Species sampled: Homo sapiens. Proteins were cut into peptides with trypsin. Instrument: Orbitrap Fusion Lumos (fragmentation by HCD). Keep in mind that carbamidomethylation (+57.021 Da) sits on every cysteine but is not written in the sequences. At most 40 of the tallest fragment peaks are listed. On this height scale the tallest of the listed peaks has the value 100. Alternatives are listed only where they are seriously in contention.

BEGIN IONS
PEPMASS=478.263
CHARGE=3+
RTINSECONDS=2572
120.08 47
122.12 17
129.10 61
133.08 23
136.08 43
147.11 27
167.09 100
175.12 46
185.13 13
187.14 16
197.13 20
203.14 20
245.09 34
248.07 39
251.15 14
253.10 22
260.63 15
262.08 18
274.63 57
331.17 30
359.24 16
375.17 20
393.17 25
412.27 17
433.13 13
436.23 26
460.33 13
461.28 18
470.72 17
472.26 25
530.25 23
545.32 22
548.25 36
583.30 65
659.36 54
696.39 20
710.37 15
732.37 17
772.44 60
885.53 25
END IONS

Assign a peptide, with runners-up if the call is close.
HTATHLLNWALR [0.99]

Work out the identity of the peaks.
{"y1": 175.12, "b5 2+": 274.63, "b6 2+": 331.17, "y3": 359.24, "prec-H2O 3+": 472.26, "b5-H2O": 530.25, "y4": 545.32, "b5": 548.25, "y5": 659.36, "y6": 772.44, "y7": 885.53}
Probable co-eluting peptide: M(+15.99)NIFGGFR, charge 2, m/z 479.23; its peaks: b2 262.08, b3 375.17, y4 436.23, y5 583.30, y6 696.39